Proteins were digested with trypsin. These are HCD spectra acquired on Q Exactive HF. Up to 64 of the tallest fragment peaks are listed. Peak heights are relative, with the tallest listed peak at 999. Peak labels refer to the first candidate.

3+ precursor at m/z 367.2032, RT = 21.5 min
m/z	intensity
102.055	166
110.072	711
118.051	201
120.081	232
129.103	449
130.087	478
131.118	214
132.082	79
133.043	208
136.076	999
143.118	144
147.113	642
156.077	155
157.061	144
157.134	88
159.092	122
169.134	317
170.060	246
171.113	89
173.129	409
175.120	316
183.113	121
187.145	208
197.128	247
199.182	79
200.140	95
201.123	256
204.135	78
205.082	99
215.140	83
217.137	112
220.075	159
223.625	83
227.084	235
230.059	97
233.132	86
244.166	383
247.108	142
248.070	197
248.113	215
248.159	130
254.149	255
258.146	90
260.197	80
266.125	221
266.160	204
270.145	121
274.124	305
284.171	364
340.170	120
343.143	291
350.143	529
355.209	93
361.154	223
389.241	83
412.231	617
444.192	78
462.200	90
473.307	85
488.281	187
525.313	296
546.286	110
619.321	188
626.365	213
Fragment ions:
147.113: y1
284.171: y2
355.209: y3
412.231: y4
525.313: y5
626.365: y6
274.124: b2
361.154: b3
129.103: y1-18
130.087: y1-17
266.160: y2-18
343.143: b3-18
266.125: GAH internal
462.200: C[Carbamidomethyl]SIT internal
110.072: Imm-H
133.043: Imm-C(cam)
Potential peptides:
- LC[Carbamidomethyl]SITIGAHK	0.99
Modified residues: carbamidomethylation on C2
Formula: C47H82N14O14S
Precursor mass error: +2.0 ppm
Bond coverage: 8 of 9
Precursor neutral mass: 1098.588 Da
Order taken from the database: L1-C2